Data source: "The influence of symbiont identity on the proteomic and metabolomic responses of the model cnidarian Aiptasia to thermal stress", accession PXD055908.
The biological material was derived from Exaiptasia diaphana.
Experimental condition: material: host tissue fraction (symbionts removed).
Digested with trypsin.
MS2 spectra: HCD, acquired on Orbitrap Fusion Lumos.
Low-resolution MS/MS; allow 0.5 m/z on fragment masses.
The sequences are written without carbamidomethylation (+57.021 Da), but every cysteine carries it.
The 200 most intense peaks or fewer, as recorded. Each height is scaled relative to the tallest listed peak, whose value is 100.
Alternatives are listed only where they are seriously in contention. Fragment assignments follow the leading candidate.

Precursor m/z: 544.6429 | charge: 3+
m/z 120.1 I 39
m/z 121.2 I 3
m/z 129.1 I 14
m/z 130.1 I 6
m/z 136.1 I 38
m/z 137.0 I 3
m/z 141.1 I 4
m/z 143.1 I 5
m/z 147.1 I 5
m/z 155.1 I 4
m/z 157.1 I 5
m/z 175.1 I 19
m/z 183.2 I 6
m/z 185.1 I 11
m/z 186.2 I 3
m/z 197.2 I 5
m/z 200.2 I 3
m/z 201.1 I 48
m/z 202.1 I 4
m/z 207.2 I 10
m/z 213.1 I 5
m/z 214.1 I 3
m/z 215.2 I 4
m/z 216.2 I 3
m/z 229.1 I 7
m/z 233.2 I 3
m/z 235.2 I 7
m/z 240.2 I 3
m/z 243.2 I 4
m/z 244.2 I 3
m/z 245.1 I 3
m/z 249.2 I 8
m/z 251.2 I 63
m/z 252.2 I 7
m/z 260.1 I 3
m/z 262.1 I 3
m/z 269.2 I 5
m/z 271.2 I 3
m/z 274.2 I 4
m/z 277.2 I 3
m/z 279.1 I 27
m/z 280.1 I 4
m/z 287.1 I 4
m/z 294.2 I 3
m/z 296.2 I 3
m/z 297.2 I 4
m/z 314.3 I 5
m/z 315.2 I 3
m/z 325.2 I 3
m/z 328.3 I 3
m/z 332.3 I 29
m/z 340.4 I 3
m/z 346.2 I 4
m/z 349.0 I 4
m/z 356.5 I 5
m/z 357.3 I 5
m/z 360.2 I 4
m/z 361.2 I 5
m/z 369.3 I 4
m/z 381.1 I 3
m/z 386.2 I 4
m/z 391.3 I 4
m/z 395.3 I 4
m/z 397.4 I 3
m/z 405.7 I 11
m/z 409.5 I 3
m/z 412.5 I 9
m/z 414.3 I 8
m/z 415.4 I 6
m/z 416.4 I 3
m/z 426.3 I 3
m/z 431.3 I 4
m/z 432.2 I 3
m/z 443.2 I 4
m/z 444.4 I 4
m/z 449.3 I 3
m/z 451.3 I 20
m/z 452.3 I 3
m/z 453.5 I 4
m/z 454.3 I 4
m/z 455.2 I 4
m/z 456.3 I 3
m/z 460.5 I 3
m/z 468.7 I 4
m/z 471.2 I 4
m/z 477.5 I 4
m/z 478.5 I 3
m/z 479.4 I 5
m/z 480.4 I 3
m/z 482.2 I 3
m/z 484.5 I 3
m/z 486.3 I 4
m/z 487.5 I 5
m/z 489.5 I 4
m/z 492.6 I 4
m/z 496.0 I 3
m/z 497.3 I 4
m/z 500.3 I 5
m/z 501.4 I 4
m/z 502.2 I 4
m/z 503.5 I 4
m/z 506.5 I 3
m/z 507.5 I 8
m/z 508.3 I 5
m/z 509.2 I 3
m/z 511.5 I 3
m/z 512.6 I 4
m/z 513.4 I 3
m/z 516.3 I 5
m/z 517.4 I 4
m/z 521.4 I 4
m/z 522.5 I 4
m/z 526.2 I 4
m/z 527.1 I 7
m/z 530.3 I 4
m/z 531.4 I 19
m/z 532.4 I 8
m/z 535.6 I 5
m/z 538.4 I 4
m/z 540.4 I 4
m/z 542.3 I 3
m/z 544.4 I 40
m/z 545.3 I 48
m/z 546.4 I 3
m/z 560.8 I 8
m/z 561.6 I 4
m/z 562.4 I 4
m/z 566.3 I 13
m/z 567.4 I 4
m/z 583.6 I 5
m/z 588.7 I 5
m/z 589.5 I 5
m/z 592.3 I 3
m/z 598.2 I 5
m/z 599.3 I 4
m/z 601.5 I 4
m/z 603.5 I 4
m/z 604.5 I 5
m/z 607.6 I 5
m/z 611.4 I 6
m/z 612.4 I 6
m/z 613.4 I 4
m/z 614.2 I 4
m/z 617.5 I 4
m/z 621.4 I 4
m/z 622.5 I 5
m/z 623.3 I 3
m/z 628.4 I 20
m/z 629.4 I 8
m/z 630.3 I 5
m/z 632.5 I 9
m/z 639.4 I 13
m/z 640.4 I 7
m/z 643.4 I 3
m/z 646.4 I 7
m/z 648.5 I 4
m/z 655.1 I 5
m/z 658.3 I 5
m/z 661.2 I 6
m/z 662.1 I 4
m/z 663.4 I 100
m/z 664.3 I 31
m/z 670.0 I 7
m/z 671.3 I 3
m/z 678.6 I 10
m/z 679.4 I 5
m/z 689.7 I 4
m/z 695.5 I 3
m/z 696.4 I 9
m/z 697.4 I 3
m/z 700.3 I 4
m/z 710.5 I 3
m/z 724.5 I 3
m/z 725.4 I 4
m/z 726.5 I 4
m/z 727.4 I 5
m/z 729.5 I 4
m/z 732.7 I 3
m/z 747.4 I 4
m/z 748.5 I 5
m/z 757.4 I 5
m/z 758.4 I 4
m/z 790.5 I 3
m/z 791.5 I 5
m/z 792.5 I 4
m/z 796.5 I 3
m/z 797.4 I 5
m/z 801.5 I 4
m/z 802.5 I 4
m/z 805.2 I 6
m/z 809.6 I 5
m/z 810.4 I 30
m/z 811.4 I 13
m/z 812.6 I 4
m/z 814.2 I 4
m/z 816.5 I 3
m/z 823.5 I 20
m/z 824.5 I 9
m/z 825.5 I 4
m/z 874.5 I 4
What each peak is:
823.5,y(7)
412.5,y(7)++
696.4,b(7)
809.6,b(8)
405.7,b(8)++
129.1,y(1)-H2O
639.4,y(5) or b(6)
120.1,imm F
697.4,b(7) 13C
824.5,y(7) 13C
Sequence: AKQPLTGIPSPFTFK [0.90]
Calculated mass: 1630.9083 Da; Bonds covered: 2 of 14; Source protein: Uncharacterized protein (A0A913X7I8); Residues: 1677-1691; Species: Exaiptasia diaphana; Neutral mass: 1630.907 Da